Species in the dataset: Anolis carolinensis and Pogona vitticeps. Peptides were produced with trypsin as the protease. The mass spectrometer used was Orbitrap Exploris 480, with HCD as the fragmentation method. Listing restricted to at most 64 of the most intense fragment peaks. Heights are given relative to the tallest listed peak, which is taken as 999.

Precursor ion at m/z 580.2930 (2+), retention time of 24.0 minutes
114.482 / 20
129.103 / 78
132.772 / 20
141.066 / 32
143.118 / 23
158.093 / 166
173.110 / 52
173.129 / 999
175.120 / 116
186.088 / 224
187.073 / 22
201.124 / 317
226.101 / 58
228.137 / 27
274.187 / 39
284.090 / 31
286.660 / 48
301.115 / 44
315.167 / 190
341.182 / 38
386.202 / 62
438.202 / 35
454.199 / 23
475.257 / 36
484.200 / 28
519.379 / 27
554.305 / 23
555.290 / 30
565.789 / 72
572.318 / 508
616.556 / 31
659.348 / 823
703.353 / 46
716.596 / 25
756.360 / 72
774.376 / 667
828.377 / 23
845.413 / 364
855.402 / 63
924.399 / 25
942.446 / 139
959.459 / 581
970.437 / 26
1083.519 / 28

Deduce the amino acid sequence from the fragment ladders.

From precursor m/z 580.2930 and charge 2+, the neutral mass comes to 1158.571 Da.

The y ladder begins at 19.018 (water plus a proton) and is read from the C-terminus:
y1 175.120: +156.102 = R
y2 274.187: +99.067 = V
y4 475.257: +201.070 = a gap (could be N + S, in either order)
y5 572.318: +97.061 = P
y6 659.348: +87.030 = S
y7 774.376: +115.028 = D
y8 845.413: +71.037 = A
y9 959.459: +114.046 = N
Subtracting the last y ion from MH+: 200.12 = a gap (could be L/I + S, or T + V, in either order)

b ions, from the N-terminus, starting at a proton (1.007):
b2 201.124: +200.117 = a gap (could be L/I + S, or T + V, in either order)
b3 315.167: +114.043 = N
b4 386.202: +71.035 = A

Sequence with mass gaps: <200.117>NADSP<201.070>VR.

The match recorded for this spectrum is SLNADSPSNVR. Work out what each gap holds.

- SL: calculated 200.116, observed 200.117
- SN: calculated 201.075, observed 201.070
The peptide's calculated mass is 1158.563 Da.

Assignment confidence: 99%
Interpreted peaks:
| m/z | ion |
|---|---|
| 175.120 | y1 |
| 274.187 | y2 |
| 475.257 | y4 |
| 572.318 | y5 |
| 286.660 | y5²⁺ |
| 659.348 | y6 |
| 774.376 | y7 |
| 845.413 | y8 |
| 959.459 | y9 |
| 201.124 | b2 |
| 315.167 | b3 |
| 386.202 | b4 |
| 158.093 | y1-NH3 |
| 554.305 | y5-H2O |
| 555.290 | y5-NH3 |
| 756.360 | y7-H2O |
| 828.377 | y8-NH3 |
| 484.200 | b5-NH3 |
| 173.129 | a2 |
| 186.088 | internal NA |
| 187.073 | internal AD |
| 228.137 | internal LN |
| 301.115 | internal NAD |